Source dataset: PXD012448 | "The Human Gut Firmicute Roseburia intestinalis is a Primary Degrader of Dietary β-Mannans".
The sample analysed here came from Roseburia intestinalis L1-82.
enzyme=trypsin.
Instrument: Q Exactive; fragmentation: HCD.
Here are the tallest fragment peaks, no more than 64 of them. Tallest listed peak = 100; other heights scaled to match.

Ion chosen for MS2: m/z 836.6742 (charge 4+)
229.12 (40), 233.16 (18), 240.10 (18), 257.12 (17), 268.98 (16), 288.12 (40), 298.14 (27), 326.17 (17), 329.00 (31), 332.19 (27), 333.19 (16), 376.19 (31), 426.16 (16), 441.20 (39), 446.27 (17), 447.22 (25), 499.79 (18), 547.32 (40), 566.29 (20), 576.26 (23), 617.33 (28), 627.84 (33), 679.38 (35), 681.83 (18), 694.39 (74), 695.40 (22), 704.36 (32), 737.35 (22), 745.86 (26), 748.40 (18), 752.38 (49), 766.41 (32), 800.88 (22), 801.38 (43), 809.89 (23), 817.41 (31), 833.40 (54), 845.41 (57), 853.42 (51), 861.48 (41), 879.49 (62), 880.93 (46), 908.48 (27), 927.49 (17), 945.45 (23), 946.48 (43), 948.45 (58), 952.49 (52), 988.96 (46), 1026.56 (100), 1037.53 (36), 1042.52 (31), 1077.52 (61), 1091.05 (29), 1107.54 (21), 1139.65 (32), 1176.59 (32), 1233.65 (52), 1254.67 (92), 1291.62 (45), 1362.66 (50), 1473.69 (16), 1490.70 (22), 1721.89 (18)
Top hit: VLSEHLSLFIDLSEAAQQADVMIEKEDNAK (high, 99%)
Mods: none; Chemical formula: C145H235N37O51S; Mass error: +0.7 ppm; Matched intensity: 61%; Bonds covered: 23 of 29; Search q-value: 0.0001; From protein: DNA-directed RNA polymerase subunit alpha (rpoA, C7GCX5)
Peak identities:
- y3, 332.19
- y4, 447.22
- y5, 576.26
- y6, 704.36
- y7, 833.40
- y8, 946.48
- y9, 1077.52
- y10, 1176.59
- y11, 1291.62
- y12, 1362.66
- y12²⁺, 681.83
- y13²⁺, 745.86
- y14²⁺, 809.89
- y15²⁺, 845.41
- y16²⁺, 880.93
- y17²⁺, 945.45
- y18²⁺, 988.96
- b5, 566.29
- b6, 679.38
- b7, 766.41
- b8, 879.49
- b9, 1026.56
- b10, 1139.65
- b11, 1254.67
- b11²⁺, 627.84
- b17²⁺, 927.49
- y13-NH3, 1473.69
- y13-NH3²⁺, 737.35
- y14-H2O²⁺, 800.88
- y14-NH3²⁺, 801.38
- b7-H2O, 748.40
- b8-H2O, 861.48
- internal-ID, 229.12
- internal-QQ, 257.12
- internal-SEA, 288.12
- internal-FID, 376.19